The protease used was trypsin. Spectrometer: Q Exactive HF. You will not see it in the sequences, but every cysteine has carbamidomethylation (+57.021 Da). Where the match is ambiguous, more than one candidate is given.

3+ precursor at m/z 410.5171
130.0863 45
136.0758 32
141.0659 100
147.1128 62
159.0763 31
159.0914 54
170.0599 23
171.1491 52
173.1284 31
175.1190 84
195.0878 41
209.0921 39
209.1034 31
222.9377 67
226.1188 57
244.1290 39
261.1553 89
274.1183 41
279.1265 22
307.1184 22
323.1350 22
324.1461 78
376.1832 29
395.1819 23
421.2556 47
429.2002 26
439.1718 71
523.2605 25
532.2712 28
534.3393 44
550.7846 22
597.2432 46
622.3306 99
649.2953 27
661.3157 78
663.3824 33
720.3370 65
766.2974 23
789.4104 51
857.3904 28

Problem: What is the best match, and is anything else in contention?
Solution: ADWHACLDNK, 99%

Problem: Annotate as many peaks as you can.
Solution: 130.0863 is y1-17, 147.1128 is y1, 159.0763 is a2, 159.0914 is imm(W), 244.1290 is y2-17, 261.1553 is y2, 376.1832 is y3, 395.1819 is WHA internal, 429.2002 is y7^2+, 439.1718 is DWH internal, 649.2953 is y5, 720.3370 is y6, 857.3904 is y7

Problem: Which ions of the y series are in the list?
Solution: y1, y2, y3, y5, y6 and y7.

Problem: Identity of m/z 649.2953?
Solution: You are looking at y5 at m/z 649.2953, which corresponds to the last 5 residues (CLDNK), charge 1+.

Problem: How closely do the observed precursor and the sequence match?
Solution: The mass error is 0.0 ppm, as the calculated m/z is 410.5171.